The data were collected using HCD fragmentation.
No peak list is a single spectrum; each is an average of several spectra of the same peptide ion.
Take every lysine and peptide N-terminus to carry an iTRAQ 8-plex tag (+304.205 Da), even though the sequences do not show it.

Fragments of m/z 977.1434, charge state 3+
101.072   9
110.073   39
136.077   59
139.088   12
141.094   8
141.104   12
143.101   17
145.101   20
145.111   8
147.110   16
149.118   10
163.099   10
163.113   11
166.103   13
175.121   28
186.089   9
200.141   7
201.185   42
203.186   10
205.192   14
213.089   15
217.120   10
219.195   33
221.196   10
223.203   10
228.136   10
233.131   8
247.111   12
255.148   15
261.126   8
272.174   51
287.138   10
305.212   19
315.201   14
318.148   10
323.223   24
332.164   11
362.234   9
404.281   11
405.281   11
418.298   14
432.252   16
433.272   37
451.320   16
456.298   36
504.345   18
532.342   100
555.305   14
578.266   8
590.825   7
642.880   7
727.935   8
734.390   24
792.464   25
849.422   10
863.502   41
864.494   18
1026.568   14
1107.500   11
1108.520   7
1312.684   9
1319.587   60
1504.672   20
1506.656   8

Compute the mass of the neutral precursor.
2928.408 Da, obtained as 3 × (m/z − 1.00728).

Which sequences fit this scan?
GAVPYAYTANLGQPDEEDYDAIPR
Estimated confidence: 0.99

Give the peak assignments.
101.072  imm. Q
136.077  imm. Y
175.121  y1
186.089  int AN
200.141  int NL-CO
213.089  int PD
228.136  int NL
233.131  int PY-CO
255.148  y2-NH3
261.126  int PY
272.174  y2
287.138  int TAN
305.212  cleaved tag
332.164  int PYA
362.234  b1
405.281  a2
433.272  b2
456.298  y4
504.345  a3
532.342  b3
734.390  y6
792.464  b5
849.422  y7
863.502  b6
864.494  b6 iso1
1026.568  b7
1107.500  y9
1108.520  y9 iso1
1312.684  b10
1319.587  y11
1504.672  y13

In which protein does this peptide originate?
Argininosuccinate synthase (argG, P0A6E4), residues 35 to 58.

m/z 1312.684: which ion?
m/z 1312.684 is assigned as b10, that is, the first 10 residues (GAVPYAYTAN), charge 1+.

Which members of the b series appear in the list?
b1, b2, b3, b5, b6, b7 and b10.

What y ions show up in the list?
y1, y2, y4, y6, y7, y9, y11 and y13.